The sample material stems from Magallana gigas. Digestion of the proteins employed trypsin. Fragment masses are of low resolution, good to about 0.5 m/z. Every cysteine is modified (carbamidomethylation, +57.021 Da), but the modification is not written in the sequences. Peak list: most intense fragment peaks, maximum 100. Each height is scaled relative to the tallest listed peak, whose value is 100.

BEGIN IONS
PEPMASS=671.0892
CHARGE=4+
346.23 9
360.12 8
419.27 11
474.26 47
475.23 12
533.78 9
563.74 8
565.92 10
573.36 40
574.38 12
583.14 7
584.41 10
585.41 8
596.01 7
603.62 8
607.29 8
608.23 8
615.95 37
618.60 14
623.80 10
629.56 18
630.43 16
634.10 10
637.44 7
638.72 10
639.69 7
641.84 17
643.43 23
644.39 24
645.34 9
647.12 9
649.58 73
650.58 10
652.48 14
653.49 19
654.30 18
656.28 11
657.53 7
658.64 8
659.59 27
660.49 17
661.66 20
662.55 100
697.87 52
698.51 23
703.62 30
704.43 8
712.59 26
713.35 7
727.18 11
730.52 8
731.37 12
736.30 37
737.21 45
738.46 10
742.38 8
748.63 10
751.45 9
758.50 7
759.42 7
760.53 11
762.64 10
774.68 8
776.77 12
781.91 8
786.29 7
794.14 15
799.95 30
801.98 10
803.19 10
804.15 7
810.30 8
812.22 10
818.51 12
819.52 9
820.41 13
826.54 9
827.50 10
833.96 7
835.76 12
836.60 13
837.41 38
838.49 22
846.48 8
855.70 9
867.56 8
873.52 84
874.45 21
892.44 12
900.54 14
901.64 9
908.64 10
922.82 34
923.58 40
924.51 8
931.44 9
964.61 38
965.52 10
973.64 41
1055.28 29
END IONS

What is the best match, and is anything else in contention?
1. KDTCEIAIQAQPDKFVTYVNGQR (almost certain)

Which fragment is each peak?
y3 +GQR = 360.12 | y4 +N = 474.26 | y5 +V = 573.36 | y6 +Y = 736.30 | y7 +T = 837.41 | y12++ = 712.59 | y14++ +AQ = 812.22 | b7 = 818.51 | b8 +I = 931.44 | b10++ +QA = 565.92 | b14++ = 799.95 | b15++ +F = 873.52 | b16++ +V = 922.82 | b16+++ = 615.95 | b17++ +T = 973.64 | b17+++ = 649.58 | b18++ +Y = 1055.28 | b17-H2O++ = 964.61 | y4 isotope = 475.23 | y5 isotope = 574.38 | y7 isotope = 838.49

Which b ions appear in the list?
b7, b8, b10, b14, b15, b16, b17 and b18.

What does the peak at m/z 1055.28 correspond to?
What appears at m/z 1055.28 is b18++, namely the first 18 residues (KDTCEIAIQAQPDKFVTY), charge 2+.

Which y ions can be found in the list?
y3, y4, y5, y6, y7, y12 and y14.

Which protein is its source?
Galectin domain-containing protein (A0A8W8I6M7), residues 503 to 525 (shared; other genes: 3).